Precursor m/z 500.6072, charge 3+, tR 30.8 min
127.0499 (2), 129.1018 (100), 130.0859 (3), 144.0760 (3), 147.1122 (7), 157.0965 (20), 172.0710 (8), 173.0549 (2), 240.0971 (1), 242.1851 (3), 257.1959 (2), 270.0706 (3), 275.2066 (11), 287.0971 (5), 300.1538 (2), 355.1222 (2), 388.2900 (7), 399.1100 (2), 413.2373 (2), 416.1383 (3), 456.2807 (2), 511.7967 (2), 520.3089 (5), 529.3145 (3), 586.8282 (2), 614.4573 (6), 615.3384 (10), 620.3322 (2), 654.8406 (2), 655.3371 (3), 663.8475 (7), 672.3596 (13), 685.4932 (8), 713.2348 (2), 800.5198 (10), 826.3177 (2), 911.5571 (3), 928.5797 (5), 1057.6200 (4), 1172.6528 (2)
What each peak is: y1 +K at 147.1122, y2 +K at 275.2066, y3 +L at 388.2900, y5 +IL at 614.4573, y6 +A at 685.4932, y7 +D at 800.5198, y8 +Q at 928.5797, y9 +E at 1057.6200, y9^2 at 529.3145, y10 +D at 1172.6528, y10^2 at 586.8282, y11^2 +G at 615.3384, y12^2 +N at 672.3596, b2 +GV at 157.0965, y1-17 at 130.0859, y2-18 at 257.1959, y8-17 at 911.5571, y8-17^2 at 456.2807, y9-18^2 at 520.3089, y12-17^2 at 663.8475, a2 at 129.1018, internal-NG-28 at 144.0760, internal-NG at 172.0710, internal-GD at 173.0549, internal-LK at 242.1851, internal-NGD at 287.0971, internal-DAI at 300.1538, internal-DAIL at 413.2373, internal-NGDE at 416.1383
Best match: GVNGDEQDAILLKK - 0.99
Modified residues: none
Theoretical neutral mass: 1498.7991 Da
Explained intensity: 92%
Bonds covered: 11 of 13
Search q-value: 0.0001
Protein's organism: Saccharomyces cerevisiae
Precursor neutral mass: 1498.800 Da

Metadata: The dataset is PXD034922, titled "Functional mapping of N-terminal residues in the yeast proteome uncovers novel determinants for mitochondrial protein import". Sampled organism(s): Saccharomyces cerevisiae. Sample conditions: strain: BY4741; material: cells; genotype: ARD1-protein A tagged; treatment: bait Ard1p (NatA); extract: IgG affinity purification of translating ribosomes (sel-TRAP). Digest: trypsin. Tandem mass spectra were obtained on Q Exactive by means of HCD fragmentation.